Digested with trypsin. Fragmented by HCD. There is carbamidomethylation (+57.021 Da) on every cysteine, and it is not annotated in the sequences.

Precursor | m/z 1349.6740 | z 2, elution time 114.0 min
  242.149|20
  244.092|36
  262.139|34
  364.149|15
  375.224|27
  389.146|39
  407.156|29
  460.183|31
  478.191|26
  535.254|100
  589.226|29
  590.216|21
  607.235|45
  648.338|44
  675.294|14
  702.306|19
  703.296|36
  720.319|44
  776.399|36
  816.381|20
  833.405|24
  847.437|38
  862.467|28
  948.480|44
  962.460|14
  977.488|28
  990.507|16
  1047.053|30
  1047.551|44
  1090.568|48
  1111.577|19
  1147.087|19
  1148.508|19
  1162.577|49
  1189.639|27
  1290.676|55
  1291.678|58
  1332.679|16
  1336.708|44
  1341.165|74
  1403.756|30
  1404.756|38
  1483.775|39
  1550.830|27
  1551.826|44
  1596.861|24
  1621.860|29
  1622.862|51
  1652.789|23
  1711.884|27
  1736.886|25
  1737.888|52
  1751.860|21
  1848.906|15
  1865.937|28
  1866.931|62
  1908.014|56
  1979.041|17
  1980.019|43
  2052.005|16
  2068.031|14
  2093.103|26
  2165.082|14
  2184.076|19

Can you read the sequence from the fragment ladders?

In neutral form, the 2+ precursor at m/z 1349.6740 has a mass of 2697.333 Da.

The y-ion series, read from the C-terminus, with a start of 19.018 (water plus a proton):
y2 262.139: +243.121 = possibly D + K, or R + S
y3 375.224: +113.085 = L/I
y4 535.254: +160.030 = C(+57.02)
y5 648.338: +113.084 = L/I
y6 776.399: +128.061 = Q
y7 847.437: +71.038 = A
y8 948.480: +101.043 = T
y9 1047.551: +99.071 = V
y10 1162.577: +115.026 = a gap consistent with D
y11 1290.676: +128.099 = K
y12 1403.756: +113.080 = L/I
y13 1550.830: +147.074 = F
y14 1621.860: +71.030 = A
y15 1736.886: +115.026 = D
y16 1865.937: +129.051 = E
Last y ion to MH+: 832.40 = a stretch that the mass alone does not identify

b-ion ladder, read starting at the N-terminus, from a single proton (1.007):
b2 244.092: +243.085 = possibly D + Q, or E + N, or G + W
b3 407.156: +163.064 = Y
b4 478.191: +71.035 = A
b5 607.235: +129.044 = E
b6 720.319: +113.084 = L/I
b7 833.405: +113.086 = L/I
b(n) 1148.508: +315.103 = possibly E + W

From these steps alone: <gap 243.085>YAELLEDAFLK<gap 115.026>VTAQLCL<gap 243.121>. Read L as L or I.

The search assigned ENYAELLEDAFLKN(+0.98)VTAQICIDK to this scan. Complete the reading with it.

243.085: EN, 243.086 by calculation
115.026: N(+0.98), 115.027 by calculation
243.121: DK, 243.122 by calculation
Whole peptide: calculated 2697.321 Da, measured 2697.333.

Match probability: 99%
Ions assigned: 262.14 y2, 375.22 y3, 535.25 y4, 648.34 y5, 776.40 y6, 847.44 y7, 948.48 y8, 1047.55 y9, 1162.58 y10, 1290.68 y11, 1403.76 y12, 1550.83 y13, 1621.86 y14, 1736.89 y15, 1865.94 y16, 244.09 b2, 407.16 b3, 478.19 b4, 607.24 b5, 720.32 b6, 833.41 b7, 1148.51 b10, 1848.91 y16-NH3, 389.15 b3-H2O, 460.18 b4-H2O, 589.23 b5-H2O, 702.31 b6-H2O, 703.30 b6-NH3, 816.38 b7-NH3, 1341.17 precursor-NH3++, 242.15 int QI, 364.15 int YAE, 1291.68 y11 M+1, 1404.76 y12 M+1, 1551.83 y13 M+1, 1622.86 y14 M+1, 1737.89 y15 M+1, 1866.93 y16 M+1